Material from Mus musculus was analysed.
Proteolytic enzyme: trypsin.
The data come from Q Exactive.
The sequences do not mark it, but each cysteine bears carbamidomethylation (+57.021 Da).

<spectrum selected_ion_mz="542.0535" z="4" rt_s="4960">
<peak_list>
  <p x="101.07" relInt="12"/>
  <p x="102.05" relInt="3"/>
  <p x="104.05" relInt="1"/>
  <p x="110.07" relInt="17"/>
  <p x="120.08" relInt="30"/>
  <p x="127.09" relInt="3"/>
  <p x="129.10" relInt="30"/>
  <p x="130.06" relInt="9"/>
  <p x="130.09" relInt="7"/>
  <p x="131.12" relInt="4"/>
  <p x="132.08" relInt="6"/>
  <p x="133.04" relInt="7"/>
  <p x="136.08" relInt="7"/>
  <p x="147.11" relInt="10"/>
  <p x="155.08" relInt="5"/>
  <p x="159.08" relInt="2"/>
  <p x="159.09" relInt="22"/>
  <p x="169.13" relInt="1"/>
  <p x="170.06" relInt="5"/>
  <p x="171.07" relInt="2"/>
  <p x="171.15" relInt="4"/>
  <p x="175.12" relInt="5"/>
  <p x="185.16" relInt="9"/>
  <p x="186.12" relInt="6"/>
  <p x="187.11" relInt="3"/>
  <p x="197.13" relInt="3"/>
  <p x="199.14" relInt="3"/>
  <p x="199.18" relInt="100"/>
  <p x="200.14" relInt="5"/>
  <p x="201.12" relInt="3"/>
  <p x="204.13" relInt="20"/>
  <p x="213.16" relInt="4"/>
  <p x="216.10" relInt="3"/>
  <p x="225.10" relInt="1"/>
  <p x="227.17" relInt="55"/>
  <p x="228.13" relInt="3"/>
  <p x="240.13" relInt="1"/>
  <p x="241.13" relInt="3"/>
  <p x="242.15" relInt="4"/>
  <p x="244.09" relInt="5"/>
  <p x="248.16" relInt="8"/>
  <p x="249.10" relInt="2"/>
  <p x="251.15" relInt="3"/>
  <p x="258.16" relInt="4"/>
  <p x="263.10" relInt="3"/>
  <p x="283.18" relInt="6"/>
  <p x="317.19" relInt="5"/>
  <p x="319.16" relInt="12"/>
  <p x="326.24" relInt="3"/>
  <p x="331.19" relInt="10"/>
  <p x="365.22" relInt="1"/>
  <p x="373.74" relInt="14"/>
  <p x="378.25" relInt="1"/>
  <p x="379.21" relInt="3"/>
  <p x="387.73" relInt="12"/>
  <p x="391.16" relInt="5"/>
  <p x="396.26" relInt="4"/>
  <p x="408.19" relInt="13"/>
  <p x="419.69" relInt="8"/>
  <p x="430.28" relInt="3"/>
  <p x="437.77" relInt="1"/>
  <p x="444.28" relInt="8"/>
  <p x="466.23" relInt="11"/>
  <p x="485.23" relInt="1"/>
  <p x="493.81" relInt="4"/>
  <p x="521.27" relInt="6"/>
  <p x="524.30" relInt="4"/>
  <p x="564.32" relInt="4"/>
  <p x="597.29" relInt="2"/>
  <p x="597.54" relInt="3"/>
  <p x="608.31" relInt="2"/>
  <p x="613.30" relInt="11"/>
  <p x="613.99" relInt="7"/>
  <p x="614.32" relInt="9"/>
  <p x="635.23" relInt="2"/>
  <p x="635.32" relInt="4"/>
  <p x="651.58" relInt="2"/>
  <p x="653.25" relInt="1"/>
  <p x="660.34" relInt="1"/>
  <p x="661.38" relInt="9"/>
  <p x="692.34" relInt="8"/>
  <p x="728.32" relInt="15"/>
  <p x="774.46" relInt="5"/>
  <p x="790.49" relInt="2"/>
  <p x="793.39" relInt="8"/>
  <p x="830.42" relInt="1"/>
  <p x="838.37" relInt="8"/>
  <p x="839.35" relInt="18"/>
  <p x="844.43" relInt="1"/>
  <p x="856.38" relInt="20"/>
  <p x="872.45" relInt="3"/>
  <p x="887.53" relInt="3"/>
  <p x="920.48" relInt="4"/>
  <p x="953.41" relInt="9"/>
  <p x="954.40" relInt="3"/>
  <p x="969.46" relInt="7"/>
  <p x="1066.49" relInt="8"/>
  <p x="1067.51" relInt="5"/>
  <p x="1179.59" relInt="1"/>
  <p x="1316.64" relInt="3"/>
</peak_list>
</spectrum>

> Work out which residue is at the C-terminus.
Residue: lysine (K).

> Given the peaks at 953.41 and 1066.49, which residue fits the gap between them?
The spacing comes out at 113.08. That corresponds to leucine or isoleucine (L/I), residue mass 113.08.

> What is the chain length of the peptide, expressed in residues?
Residues: 19.

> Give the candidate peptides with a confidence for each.
LLVPGKIQHILCTGNLCTK (99%)

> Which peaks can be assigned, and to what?
101.07 [Q immonium], 110.07 [H immonium], 129.10 [y1-H2O], 130.09 [y1-NH3], 133.04 [C(cam) immonium], 147.11 [y1], 199.18 [a2], 227.17 [b2], 248.16 [y2], 283.18 [int(PGK)], 326.24 [b3], 379.21 [int(IQH)], 391.16 [y3-NH3], 396.26 [int(PGKI)], 408.19 [y3], 493.81 [b9^2+], 521.27 [y4], 613.99 [y16^3+], 614.32 [y16^3+ 13C], 635.32 [y5], 661.38 [int(PGKIQH)], 692.34 [y6], 793.39 [y7], 920.48 [y16^2+], 953.41 [y8], 1066.49 [y9], 1179.59 [y10], 1316.64 [y11]